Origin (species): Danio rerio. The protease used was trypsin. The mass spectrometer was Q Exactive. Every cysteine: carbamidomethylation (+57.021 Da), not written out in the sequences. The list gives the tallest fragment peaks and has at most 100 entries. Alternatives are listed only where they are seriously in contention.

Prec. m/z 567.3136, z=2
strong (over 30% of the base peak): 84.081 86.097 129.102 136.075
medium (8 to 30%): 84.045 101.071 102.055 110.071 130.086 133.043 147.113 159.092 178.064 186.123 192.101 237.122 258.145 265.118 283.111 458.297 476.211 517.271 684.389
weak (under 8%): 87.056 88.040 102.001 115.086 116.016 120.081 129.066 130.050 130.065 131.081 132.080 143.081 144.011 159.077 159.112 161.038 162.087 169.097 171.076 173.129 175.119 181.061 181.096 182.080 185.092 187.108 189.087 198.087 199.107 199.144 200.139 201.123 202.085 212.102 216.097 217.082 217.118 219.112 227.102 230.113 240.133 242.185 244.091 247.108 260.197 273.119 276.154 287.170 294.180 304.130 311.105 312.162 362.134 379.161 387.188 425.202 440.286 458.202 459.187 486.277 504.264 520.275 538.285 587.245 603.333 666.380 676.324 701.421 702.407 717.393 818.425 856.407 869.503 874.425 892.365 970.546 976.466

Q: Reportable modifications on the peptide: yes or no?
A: None.

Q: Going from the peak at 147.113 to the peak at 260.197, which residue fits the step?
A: The difference is 113.084, which corresponds to leucine or isoleucine (L/I), residue mass 113.084.

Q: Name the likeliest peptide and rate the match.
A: YTGKPEPTIK (0.99)

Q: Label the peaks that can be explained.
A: 147.113 = y1; 260.197 = y2; 458.297 = y4; 684.389 = y6; 869.503 = y8; 970.546 = y9; 265.118 = b2; 676.324 = b6; 387.188 = b7++; 874.425 = b8; 129.102 = y1-H2O; 130.086 = y1-NH3; 242.185 = y2-H2O; 440.286 = y4-H2O; 666.380 = y6-H2O; 247.108 = b2-H2O; 304.130 = b3-H2O; 856.407 = b8-H2O; 237.122 = a2; 287.170 = internal TGK; 425.202 = internal PEPT; 538.285 = internal PEPTI; 84.045 = imm E-H2O; 84.081 = imm K-NH3; 86.097 = imm L/I; 102.055 = imm E; 136.075 = imm Y

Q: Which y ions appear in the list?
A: y1, y2, y4, y6, y8 and y9.

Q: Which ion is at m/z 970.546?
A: The peak at m/z 970.546 comes from y9, that is, the last 9 residues (TGKPEPTIK), charge 1+.

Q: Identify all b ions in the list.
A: b2, b6, b7 and b8.